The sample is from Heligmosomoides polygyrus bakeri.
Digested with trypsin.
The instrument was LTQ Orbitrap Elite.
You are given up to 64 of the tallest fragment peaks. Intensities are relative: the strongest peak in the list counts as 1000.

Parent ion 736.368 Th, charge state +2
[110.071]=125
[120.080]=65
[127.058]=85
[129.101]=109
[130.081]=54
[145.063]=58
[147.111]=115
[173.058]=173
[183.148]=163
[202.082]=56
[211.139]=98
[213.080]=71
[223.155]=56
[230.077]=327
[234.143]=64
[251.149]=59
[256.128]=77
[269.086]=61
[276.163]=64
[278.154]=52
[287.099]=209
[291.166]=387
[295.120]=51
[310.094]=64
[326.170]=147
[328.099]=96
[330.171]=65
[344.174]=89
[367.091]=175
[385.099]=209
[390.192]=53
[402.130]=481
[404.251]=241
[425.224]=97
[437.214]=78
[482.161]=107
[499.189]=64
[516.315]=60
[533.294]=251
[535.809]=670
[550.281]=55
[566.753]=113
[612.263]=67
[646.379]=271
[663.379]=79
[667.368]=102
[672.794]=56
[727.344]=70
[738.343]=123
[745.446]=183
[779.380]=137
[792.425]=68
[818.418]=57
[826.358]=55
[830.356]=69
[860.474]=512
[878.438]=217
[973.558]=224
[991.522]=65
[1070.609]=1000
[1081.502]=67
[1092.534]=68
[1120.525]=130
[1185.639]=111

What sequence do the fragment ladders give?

With m/z 736.368 and charge 2+, the precursor has a neutral mass of 1470.721 Da.

y fragments, read from the C-terminus, starting with one water and one proton (19.018):
y1 147.111: +128.093 = K
y2 234.143: +87.032 = S
y3 291.166: +57.023 = G
y4 404.251: +113.085 = L/I
y5 533.294: +129.043 = E
y6 646.379: +113.085 = L/I
y7 745.446: +99.067 = V
y8 860.474: +115.028 = D
y9 973.558: +113.084 = L/I
y10 1070.609: +97.051 = P
y11 1185.639: +115.030 = D
From the last y ion up to MH+: 286.09 = a gap (residues unknown)

b ladder, starting at 1.007 for a proton, read from the N-terminus:
b2 173.058: +172.051 = possibly D + G
b3 287.099: +114.041 = N
b4 402.130: +115.031 = D
b6 612.263: +210.133 = possibly L/I + P
b8 826.358: +214.095 = possibly D + V

Reading, N- to C-terminus: [172.051 Da]NDPLDVLELGSK (unresolved stretches are given as masses). Read L as L or I.

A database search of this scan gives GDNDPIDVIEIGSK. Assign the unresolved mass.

172.051 = GD (calculated 172.048)
Total: 1470.720 Da calculated, 1470.721 Da from the precursor.

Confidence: confident, 99%
Annotated peaks: 129.10: y1-H2O, 145.06: a2, 147.11: y1, 173.06: b2, 202.08: int. DN-CO, 230.08: int. DN, 234.14: y2, 269.09: b3-H2O, 287.10: b3, 291.17: y3, 326.17: int. DPI, 385.10: b4-NH3, 402.13: b4, 404.25: y4, 533.29: y5, 535.81: y10^2+, 612.26: b6, 646.38: y6, 667.37: int. PIDVIE, 745.45: y7, 826.36: b8, 860.47: y8, 973.56: y9, 1070.61: y10, 1185.64: y11